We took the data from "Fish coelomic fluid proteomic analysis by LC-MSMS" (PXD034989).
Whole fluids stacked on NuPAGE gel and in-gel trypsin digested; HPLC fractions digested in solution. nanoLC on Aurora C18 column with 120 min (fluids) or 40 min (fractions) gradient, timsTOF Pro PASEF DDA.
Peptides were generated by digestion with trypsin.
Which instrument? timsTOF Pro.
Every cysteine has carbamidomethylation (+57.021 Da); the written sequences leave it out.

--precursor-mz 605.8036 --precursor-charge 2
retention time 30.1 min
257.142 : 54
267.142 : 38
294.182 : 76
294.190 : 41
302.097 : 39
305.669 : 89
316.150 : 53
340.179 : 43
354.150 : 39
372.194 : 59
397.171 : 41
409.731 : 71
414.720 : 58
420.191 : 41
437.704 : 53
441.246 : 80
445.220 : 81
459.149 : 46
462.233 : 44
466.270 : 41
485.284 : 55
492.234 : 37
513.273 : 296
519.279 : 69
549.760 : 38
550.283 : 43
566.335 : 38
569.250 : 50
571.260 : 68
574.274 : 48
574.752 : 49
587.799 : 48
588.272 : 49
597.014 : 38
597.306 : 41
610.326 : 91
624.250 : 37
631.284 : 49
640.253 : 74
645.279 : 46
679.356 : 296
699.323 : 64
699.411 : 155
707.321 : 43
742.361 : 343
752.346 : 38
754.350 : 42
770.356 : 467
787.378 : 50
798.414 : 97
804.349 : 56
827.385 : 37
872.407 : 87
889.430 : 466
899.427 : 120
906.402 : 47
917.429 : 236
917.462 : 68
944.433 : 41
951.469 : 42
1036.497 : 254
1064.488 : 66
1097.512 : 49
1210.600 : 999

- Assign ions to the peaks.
  m/z 294.182: y2 +FK
m/z 441.246: y3 +F
m/z 827.385: y6 +EPC
m/z 492.234: y7^2+ +R
m/z 1097.512: y8 +N
m/z 513.273: b4
m/z 257.142: b4^2+
m/z 610.326: b5 +P
m/z 305.669: b5^2+
m/z 770.356: b6 +C
m/z 917.429: b7 +F
m/z 1064.488: b8 +F
m/z 752.346: b6-H2O
m/z 899.427: b7-H2O
m/z 742.361: a6
m/z 889.430: a7
m/z 1036.497: a8
m/z 1210.600: prec

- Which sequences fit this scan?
  LNREPCFFK (confidence 0.99)

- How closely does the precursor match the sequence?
  Calculation gives m/z 605.8055, hence an error of -3.2 ppm.

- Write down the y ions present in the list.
  y2, y3, y6, y7 and y8.